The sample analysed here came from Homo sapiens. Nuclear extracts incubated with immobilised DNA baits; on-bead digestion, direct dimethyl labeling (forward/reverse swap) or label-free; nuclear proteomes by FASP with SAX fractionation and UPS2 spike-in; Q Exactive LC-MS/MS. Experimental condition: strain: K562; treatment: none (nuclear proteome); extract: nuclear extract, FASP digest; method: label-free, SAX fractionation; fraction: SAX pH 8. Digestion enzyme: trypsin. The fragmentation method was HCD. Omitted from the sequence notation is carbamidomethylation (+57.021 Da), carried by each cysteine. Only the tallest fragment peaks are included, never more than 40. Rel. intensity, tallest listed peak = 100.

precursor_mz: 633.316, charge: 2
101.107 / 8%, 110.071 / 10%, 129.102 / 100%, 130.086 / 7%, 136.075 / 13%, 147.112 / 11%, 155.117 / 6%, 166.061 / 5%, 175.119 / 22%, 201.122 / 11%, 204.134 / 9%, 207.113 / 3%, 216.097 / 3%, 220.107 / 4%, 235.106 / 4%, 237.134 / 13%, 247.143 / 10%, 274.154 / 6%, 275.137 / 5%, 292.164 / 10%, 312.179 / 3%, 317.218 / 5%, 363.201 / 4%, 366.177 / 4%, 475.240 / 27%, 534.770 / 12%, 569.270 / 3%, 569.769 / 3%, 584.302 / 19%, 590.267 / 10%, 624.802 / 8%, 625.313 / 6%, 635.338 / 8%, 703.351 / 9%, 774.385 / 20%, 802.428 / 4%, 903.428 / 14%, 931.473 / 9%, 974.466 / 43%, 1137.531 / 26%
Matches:
* KYAEALDYHR (secure)
Organism: Homo sapiens
Observed mass: 1264.617 Da
Annotated peaks:
m/z 175.12: y1
m/z 312.18: y2
m/z 475.24: y3
m/z 590.27: y4
m/z 703.35: y5
m/z 774.39: y6
m/z 903.43: y7
m/z 974.47: y8
m/z 1137.53: y9
m/z 569.27: y9^2
m/z 292.16: b2
m/z 363.20: b3
m/z 274.15: b2-H2O
m/z 275.14: b2-NH3
m/z 101.11: a1
m/z 624.80: prec-NH3^2
m/z 207.11: internal-YA-CO
m/z 235.11: internal-YA
m/z 110.07: imm H
m/z 136.08: imm Y
m/z 569.77: y9^2 isotope